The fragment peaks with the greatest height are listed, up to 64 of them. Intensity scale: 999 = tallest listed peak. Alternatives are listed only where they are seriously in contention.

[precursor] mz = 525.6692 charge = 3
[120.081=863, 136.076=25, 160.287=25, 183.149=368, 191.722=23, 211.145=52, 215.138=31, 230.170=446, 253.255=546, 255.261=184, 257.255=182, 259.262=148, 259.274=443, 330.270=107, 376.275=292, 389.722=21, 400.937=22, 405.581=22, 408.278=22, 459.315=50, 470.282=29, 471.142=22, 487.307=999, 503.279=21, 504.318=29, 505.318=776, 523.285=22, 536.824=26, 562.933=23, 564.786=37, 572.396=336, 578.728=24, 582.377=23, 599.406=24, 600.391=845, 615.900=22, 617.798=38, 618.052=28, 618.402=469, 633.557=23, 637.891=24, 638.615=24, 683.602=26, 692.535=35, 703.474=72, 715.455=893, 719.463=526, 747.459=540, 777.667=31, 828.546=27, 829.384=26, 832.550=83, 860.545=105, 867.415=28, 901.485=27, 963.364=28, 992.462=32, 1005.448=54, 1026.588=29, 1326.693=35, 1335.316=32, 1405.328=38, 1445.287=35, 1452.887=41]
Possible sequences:
1) K[+229.1629]EIFIPIEK[+229.1629] (high)
Mods: a TMT 6/10/11-plex tag on K1 and a TMT 6/10/11-plex tag on K9
Calculated mass: 1573.9849 Da
Precursor mass error: +0.5 ppm
Explained intensity: 75%
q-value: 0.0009
Residues whose order the peaks leave open: K1-E2
Ion assignments: 120.08 imm F, 183.15 internal IP-CO, 211.15 internal IP, 230.17 intact tag, 330.27 a1, 376.28 y1, 459.32 a2, 470.28 b2-NH3, 487.31 b2, 505.32 y2, 572.40 a3, 582.38 b3-H2O, 600.39 b3, 618.40 y3, 715.46 y4, 719.46 a4, 747.46 b4, 828.55 y5, 832.55 a5, 860.55 b5

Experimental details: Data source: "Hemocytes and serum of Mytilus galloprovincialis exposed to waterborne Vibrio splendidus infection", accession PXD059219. The analysed material came from Mytilus galloprovincialis. Digestion of the proteins employed trypsin. Data acquired on LTQ Orbitrap Elite.